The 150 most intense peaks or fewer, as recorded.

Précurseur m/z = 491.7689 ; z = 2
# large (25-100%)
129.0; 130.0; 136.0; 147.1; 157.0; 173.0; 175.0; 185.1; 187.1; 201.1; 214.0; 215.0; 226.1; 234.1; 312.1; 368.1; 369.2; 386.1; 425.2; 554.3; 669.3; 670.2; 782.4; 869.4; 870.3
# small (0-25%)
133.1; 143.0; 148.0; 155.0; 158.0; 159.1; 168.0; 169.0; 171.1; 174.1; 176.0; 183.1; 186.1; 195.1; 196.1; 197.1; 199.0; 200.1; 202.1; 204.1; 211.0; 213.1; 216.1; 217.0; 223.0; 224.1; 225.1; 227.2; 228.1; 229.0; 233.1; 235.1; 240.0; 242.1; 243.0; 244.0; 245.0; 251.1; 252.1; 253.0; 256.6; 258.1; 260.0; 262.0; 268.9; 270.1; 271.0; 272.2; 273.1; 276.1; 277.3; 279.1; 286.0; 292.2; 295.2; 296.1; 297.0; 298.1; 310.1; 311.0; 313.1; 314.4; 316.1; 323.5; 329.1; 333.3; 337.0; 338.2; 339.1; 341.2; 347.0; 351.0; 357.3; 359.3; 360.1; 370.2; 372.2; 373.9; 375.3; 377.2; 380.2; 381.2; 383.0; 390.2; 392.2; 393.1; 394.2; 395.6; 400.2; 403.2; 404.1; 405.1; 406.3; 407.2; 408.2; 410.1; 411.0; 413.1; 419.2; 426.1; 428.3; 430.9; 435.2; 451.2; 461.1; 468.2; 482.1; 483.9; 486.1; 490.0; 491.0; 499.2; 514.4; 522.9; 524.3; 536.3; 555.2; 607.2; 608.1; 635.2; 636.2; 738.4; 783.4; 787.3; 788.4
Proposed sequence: LSLDELHR (good)
Elemental formula: C42H71N13O14
Intensity explained: 24%
Residues the ladder does not order: none
Explained peaks: y1 175.0, a2 173.0, y7 869.4, y5 669.3, y6 782.4, y4 554.3, b2 201.1, y7+i 870.3, y5+i 670.2, y2 312.1, y1-H2O 157.0, y3 425.2, y6+i 783.4, y4+i 555.2, b2-H2O 183.1

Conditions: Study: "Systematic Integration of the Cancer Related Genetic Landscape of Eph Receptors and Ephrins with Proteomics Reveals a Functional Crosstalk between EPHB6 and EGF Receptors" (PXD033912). The material is from Homo sapiens. Tetracycline-induced Flp-In T-REx HEK293 cells, biotin 24 h, RIPA lysis, streptavidin pulldown, acid elution, SCX spin-tip trypsin digestion, StageTip C18 cleanup; nanoLC C18 90 min gradient, Orbitrap Fusion DDA, HCD, ion trap MS2. Conditions of this sample: strain: HEK293 Flp-In T-REx; material: cells; extract: streptavidin pulldown (BioID). The data come from Orbitrap Fusion. Fragments were measured at unit resolution, so match them within 0.5 m/z.